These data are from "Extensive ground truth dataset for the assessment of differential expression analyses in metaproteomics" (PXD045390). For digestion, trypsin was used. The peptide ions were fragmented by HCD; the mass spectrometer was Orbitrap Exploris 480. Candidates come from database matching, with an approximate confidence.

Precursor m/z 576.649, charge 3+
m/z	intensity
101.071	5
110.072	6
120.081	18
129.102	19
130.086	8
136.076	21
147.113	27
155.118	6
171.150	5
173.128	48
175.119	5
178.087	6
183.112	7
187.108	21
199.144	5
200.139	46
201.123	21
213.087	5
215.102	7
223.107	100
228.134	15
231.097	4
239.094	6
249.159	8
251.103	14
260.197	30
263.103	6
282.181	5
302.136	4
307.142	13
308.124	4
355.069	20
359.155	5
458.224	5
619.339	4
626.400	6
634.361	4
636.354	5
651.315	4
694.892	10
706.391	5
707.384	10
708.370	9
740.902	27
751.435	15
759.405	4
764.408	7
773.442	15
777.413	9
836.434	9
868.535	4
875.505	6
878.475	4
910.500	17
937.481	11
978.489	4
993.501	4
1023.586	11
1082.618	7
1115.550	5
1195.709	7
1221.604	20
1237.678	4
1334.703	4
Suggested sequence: TVLSVLGVNHFDADLK (confidence 0.90)
Modifications: none | Molecular formula: C78H126N20O24 | Calculated monoisotopic mass: 1726.9254 Da | Matched intensity: 25% | Bond coverage: 4 of 15 | Observed mass: 1726.925 Da | Stretches of unproven order: T1-V2, L3-L6, G7-D14
Ion assignments: 110.072 = imm. H, 120.081 = imm. F, 129.102 = y1-18, 130.086 = y1-17, 147.113 = y1, 173.128 = a2, 183.112 = b2-18, 201.123 = b2, 260.197 = y2, 764.408 = y14^2+, 1115.550 = y10
Likely interfering peptide: SYGSVDVLHGIDLDIK/3 at m/z 577.64, with 251.103 = b2, 308.124 = b3, 773.442 = y7, 910.500 = y8, 1023.586 = y9, 1237.678 = y11